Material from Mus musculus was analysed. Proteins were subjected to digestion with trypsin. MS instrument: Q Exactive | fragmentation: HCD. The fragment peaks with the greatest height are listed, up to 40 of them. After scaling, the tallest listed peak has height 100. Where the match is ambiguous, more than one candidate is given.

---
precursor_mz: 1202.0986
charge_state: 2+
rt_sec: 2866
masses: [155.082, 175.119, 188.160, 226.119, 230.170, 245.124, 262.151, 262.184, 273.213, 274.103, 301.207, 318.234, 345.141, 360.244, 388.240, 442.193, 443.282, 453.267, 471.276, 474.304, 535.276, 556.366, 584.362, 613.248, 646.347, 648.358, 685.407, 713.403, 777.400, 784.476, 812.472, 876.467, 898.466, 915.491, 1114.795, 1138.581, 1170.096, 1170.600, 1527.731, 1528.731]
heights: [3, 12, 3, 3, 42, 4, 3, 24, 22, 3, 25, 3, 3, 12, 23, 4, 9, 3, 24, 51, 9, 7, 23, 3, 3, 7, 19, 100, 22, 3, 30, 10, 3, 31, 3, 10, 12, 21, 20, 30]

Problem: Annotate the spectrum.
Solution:
| m/z | ion |
|---|---|
| 713.40 | b5-CH4SO |
| 474.30 | y4 |
| 230.17 | whole tag |
| 915.49 | y9 |
| 812.47 | b6-CH4SO |
| 1528.73 | y15 13C |
| 301.21 | b1 |
| 471.28 | b3-CH4SO |
| 584.36 | b4-CH4SO |
| 388.24 | b2 |
| 273.21 | a1 |
| 777.40 | b5 |
| 1170.60 | precursor-CH4SO²⁺ 13C |
| 1527.73 | y15 |
| 360.24 | a2 |
| 175.12 | y1 |
| 1170.10 | precursor-CH4SO²⁺ |
| 876.47 | b6 |
| 535.28 | b3 |
| 648.36 | b4 |
| 442.19 | int PATGD |
| 245.12 | y2-NH3 |
| 613.25 | int PGAEEE |
| 262.15 | y2 |
| 646.35 | y6 |
| 274.10 | int TGD |
| 226.12 | int PGA |
| 898.47 | y9-NH3 |
| 155.08 | int PG |
| 345.14 | int ATGD |

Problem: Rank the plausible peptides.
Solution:
1) [TMT6plex]-ASM[Oxidation]LEVPGAEEEPATGDLVSR	secure